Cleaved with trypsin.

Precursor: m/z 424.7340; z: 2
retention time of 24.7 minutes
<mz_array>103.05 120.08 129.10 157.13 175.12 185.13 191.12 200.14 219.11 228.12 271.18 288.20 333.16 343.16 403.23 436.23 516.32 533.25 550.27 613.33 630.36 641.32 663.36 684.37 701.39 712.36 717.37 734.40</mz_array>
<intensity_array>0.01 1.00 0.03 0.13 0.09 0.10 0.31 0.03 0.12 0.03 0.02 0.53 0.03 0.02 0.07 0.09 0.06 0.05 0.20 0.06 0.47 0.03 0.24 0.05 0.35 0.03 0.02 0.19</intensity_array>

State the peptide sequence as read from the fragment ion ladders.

The precursor is at m/z 424.7340, its charge is 2+, and its neutral mass is 847.453 Da.

y-ion ladder, read starting at the C-terminus, from H2O plus a proton (19.018):
y1 175.12: +156.10 = R
y2 288.20: +113.08 = L/I
y3 403.23: +115.03 = D
y4 516.32: +113.09 = L/I
y5 630.36: +114.04 = N
y6 701.39: +71.03 = A
Interval from the last y ion to the full peptide (MH+): 147.07 = F

Starting from a proton (1.007), the b series reads from the N-terminus:
b2 219.11: +218.10 = a mass that would fit A + F
b3 333.16: +114.05 = N

This spectrum was matched to FANIDIR, which has a computed mass of 847.455 Da. Caveat: nothing in these steps tells L from I.

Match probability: 99%
Explained peaks: 120.08 imm F, 175.12 y1, 191.12 a2, 219.11 b2, 271.18 y2-17, 288.20 y2, 333.16 b3, 343.16 NID internal, 403.23 y3, 516.32 y4, 613.33 y5-17, 630.36 y5, 684.37 y6-17, 701.39 y6